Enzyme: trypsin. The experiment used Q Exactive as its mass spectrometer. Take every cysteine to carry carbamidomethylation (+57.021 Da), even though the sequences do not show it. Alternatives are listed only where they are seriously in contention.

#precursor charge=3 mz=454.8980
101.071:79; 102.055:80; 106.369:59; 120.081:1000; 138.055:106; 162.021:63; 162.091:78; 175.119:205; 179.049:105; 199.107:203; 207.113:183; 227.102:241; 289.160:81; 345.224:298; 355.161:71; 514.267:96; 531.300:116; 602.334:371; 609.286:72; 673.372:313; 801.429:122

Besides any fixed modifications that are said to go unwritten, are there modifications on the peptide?
Yes. Modification(s): a diglycine remnant of ubiquitin on K9.

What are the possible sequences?
1. FSTPEQAAK(gg)NR | 0.99

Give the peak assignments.
y(1) (175.119); y(2) (289.160); y(3) (531.300); y(4) (602.334); y(5) (673.372); y(6) (801.429); y(8)^2+ (514.267); a(2) (207.113); internal TP (199.107); internal PE (227.102); internal PEQ (355.161); immonium Q (101.071); immonium E (102.055); immonium F (120.081)

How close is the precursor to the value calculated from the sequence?
The calculated value is m/z 454.8969, and the resulting error is +2.5 ppm.